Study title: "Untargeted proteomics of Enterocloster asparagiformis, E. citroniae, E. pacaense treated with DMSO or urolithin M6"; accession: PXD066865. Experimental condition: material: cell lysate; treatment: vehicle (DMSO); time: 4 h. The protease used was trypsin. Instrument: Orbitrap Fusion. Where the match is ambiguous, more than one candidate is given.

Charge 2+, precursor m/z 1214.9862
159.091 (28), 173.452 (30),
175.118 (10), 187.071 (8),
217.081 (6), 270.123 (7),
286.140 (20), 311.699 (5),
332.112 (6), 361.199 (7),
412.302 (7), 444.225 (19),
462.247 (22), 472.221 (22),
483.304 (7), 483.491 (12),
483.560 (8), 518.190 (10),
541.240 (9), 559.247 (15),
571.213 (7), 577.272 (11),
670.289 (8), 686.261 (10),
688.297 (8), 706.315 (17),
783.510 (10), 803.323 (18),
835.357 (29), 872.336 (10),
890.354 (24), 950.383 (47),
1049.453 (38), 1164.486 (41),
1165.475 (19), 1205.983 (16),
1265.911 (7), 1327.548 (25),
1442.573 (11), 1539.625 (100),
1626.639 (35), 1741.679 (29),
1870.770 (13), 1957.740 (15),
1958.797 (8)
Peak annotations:
immonium W 159.091
y1 175.118
int(GE) 187.071
int(SE) 217.081
b3 286.140
int(SED) 332.112
y2 361.199
a4 444.225
y3 462.247
b4 472.221
int(WSED) 518.190
b5-H2O 541.240
b5 559.247
y4 577.272
b6-H2O 670.289
b6 688.297
y5 706.315
b7 803.323
y6 835.357
b8-H2O 872.336
b8 890.354
y7 950.383
y8 1049.453
y9 1164.486
parent-H2O++ 1205.983
y10 1327.548
y11 1442.573
y12 1539.625
y13 1626.639
y14 1741.679
y16 1957.740
Matches: {"VGEWSEDSPDYDVDEEDTWR": "very high"}
Chemical formula: C104H141N25O43
Error: -1.5 ppm
Cleavages seen: 17 of 19
Protein: Cell wall-binding repeat protein (CLOSTASPAR_05622, C0D8M3)
Precursor neutral mass: 2427.958 Da
Order not fixed by the main ion series: V1-E3